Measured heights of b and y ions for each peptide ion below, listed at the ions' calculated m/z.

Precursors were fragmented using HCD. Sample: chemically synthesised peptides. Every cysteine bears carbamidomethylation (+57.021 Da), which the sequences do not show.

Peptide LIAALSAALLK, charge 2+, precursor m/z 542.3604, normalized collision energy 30
147.113 4 y1
227.175 87 b2
260.197 6 y2
298.213 31 b3
358.239 3 y7^2+
369.250 16 b4
373.281 6 y3
393.758 1 y8^2+
429.276 1 y9^2+
444.318 5 y4
482.334 1 b5
485.818 1 y10^2+
515.355 6 y5
569.366 1 b6
602.387 22 y6
640.403 2 b7
711.440 3 b8
715.471 19 y7
786.508 21 y8
824.524 1 b9
857.545 100 y9
970.630 4 y10

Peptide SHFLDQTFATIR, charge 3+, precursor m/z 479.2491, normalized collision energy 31
175.119 33 y1
225.098 36 b2
288.203 11 y2
372.167 31 b3
389.251 36 y3
460.288 100 y4
485.251 17 b4
600.278 23 b5
607.356 75 y5
708.404 16 y6
728.336 17 b6
829.384 9 b7

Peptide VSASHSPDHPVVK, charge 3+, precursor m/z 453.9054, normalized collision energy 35
147.113 66 y1
173.128 14 y3^2+
187.108 22 b2
246.181 46 y2
442.302 77 y4
508.233 52 b10^2+
551.786 29 y10^2+
557.767 34 b11^2+
579.361 27 y5
587.304 39 y11^2+
630.820 100 y12^2+
791.441 48 y7
878.473 56 y8

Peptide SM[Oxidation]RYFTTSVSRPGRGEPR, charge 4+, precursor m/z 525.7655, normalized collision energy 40
175.119 29 y1
235.075 2 b2
272.172 100 y2
308.842 2 y8^3+
337.853 2 y9^3+
370.876 3 y10^3+
384.709 11 y7^2+
391.176 4 b3
399.886 8 y11^3+
401.681 1 b6^2+
433.569 12 y12^3+
458.236 7 y4
462.760 2 y8^2+
467.252 10 y13^3+
506.276 5 y9^2+
516.274 12 y14^3+
554.239 3 b4
555.810 3 y10^2+
567.283 1 b15^3+
570.629 11 y15^3+
599.326 7 y11^2+
649.850 7 y12^2+
671.358 1 y6
700.374 5 y13^2+
701.308 2 b5
768.411 2 y7
773.908 3 y14^2+
855.440 1 y15^2+

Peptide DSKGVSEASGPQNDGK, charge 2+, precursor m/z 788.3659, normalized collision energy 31
204.134 37 y2
319.161 11 y3
331.161 9 b3
388.183 33 b4
433.204 12 y4
487.251 43 b5
658.315 26 y6
687.336 46 y14^2+
703.326 14 b7
715.337 35 y7
730.852 39 y15^2+
802.369 38 y8
861.395 11 b9
873.406 34 y9
918.416 12 b10
1002.449 13 y10
1089.481 100 y11
1143.528 10 b12
1188.549 17 y12
1245.571 64 y13
1372.598 15 b14

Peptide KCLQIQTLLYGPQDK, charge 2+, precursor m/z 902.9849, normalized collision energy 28
147.113 9 y1
262.140 15 y2
289.133 21 b2
390.198 3 y3
402.217 14 b3
487.251 40 y4
493.279 1 b8^2+
530.276 10 b4
544.273 100 y5
643.360 25 b5
659.863 1 b11^2+
702.380 1 y12^2+
707.336 60 y6
771.418 14 b6
772.419 4 b13^2+
820.420 36 y7
829.932 4 b14^2+
838.937 6 y14^2+
872.466 7 b7
933.504 18 y8
985.550 18 b8
1034.552 30 y9
1098.634 22 b9
1162.610 39 y10
1261.697 24 b10
1275.694 30 y11
1318.719 10 b11
1403.753 17 y12
1415.771 1 b12
1516.837 20 y13
1543.830 2 b13
1658.857 4 b14
1676.868 9 y14

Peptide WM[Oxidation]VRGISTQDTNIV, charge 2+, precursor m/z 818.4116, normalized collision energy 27
231.170 14 y2
334.122 12 b2
345.213 3 y3
433.190 3 b3
446.261 2 y4
538.271 9 b9^2+
589.292 8 b4
595.785 38 b10^2+
646.309 43 b11^2+
646.313 43 b5
689.346 16 y6
703.330 100 b12^2+
759.397 35 b6
759.872 95 b13^2+
846.429 14 b7
947.477 14 b8
1047.532 2 y10
1075.535 22 b9
1190.562 18 b10
1291.610 12 b11
1302.701 4 y12
1405.653 21 b12

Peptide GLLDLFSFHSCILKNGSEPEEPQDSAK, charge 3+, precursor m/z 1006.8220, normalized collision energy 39
147.113 14 y1
171.113 36 b2
218.150 8 y2
284.197 19 b3
305.182 24 y3
399.224 28 b4
420.209 21 y4
500.733 3 y9^2+
512.308 6 b5
548.267 5 y5
645.320 100 y6
774.363 11 y7
903.405 4 y8
1000.458 46 y9
1030.536 4 b9
1117.568 4 b10
1129.501 3 y10
1187.573 5 b21^2+
1216.533 4 y11
1273.554 7 y12
1277.598 4 b11
1387.597 7 y13
1503.766 3 b13
1515.692 4 y14

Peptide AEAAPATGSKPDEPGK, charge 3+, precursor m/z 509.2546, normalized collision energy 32
147.113 7 y1
201.087 42 b2
204.134 3 y2
272.124 23 b3
273.132 2 y5^2+
301.187 28 y3
343.161 3 b4
430.230 8 y4
457.733 2 y9^2+
508.256 14 y10^2+
543.775 8 y11^2+
592.301 100 y12^2+
613.288 2 b13^2+
627.820 20 y13^2+
642.309 13 y6
663.338 24 y14^2+
727.860 3 y15^2+
770.404 2 y7
857.436 3 y8
914.458 12 y9
1015.505 12 y10
1086.543 5 y11
1183.595 4 y12

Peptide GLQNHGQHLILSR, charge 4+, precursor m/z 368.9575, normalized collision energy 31
171.113 14 b2
175.119 36 y1
262.151 13 y2
354.205 8 y9^3+
369.735 18 y6^2+
375.235 66 y3
392.220 4 y10^3+
434.906 4 y11^3+
462.275 12 y8^2+
488.319 100 y4
530.804 16 y9^2+
587.826 4 y10^2+
601.403 50 y5
738.462 6 y6
923.542 3 y8